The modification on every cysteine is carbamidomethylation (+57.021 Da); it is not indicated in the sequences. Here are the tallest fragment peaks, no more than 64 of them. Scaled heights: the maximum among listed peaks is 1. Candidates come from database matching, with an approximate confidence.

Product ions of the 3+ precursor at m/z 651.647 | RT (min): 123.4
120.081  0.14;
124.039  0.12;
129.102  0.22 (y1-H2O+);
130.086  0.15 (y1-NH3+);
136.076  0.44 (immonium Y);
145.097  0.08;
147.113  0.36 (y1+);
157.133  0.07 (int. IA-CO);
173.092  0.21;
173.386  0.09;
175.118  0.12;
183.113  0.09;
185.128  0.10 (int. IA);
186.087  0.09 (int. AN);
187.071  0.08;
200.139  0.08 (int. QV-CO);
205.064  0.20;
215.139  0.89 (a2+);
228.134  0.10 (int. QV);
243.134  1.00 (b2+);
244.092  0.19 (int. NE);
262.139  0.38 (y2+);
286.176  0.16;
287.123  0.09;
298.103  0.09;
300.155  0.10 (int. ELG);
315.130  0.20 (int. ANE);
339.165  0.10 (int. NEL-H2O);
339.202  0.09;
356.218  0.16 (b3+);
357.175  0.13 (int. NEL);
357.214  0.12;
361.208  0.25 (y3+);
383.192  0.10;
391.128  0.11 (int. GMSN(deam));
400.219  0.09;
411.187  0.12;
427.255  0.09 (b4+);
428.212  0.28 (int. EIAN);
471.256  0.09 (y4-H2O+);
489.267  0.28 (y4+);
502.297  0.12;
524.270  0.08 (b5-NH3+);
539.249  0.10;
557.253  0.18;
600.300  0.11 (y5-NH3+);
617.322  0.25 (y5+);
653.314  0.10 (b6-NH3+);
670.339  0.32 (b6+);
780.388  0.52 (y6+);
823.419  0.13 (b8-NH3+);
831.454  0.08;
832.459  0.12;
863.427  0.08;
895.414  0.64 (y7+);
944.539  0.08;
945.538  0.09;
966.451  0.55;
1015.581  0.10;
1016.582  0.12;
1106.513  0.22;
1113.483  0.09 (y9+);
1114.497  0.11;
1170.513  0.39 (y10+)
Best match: LEIANELGMSN(deam)YQQVDK
Conf.: 99%
Elemental formula: C83H133N21O31S
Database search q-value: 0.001
Residues whose order the peaks leave open: L1-E2, N5-E6, M9-S10

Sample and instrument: Sample details: organism: human gut microbiota; material: fecal microbes (stool). Digestion enzyme: trypsin. Instrument used: Orbitrap Fusion. Fragmentation used: HCD.